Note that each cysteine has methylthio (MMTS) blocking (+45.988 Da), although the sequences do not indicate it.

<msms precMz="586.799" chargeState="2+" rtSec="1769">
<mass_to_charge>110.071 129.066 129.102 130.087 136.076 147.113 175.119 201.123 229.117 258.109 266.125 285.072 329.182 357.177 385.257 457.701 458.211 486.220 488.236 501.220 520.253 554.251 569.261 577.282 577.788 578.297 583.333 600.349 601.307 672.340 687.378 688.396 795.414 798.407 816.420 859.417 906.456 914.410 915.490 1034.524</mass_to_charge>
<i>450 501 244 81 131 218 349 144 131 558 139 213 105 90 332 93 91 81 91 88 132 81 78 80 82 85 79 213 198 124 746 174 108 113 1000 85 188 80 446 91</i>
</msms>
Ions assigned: 175.119 [y1 +R]; 385.257 [y3 +PL]; 600.349 [y5 +SQ]; 687.378 [y6 +S]; 816.420 [y7 +E]; 915.490 [y8 +V]; 129.066 [b2 +GA]; 258.109 [b3 +E]; 357.177 [b4 +V]; 486.220 [b5 +E]; 798.407 [y7-H2O]; 329.182 [a4]; 201.123 [internal EV-CO]; 229.117 [internal EV]
Candidate: GAEVESSQPLR 0.99
Elemental formula: C48H81N15O19 | Share of listed intensity explained: 58% | Bond coverage: 7 of 10 | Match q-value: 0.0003 | Protein match: Cation-independent mannose-6-phosphate receptor (Igf2r, G3V824) | Position in protein: 2416-2426 | Taxon: Rattus norvegicus | Observed mass: 1171.583 Da | Order taken from the database: G1-A2, S7-Q8, P9-L10

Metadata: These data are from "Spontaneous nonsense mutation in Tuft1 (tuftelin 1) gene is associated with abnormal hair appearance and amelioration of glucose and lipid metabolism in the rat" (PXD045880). The biological material was derived from Rattus norvegicus. The sample: strain: BXH6 recombinant inbred; material: liver; genotype: wild type. Proteins were proteolysed with trypsin. Instrument and fragmentation method: Orbitrap Exploris 480, HCD.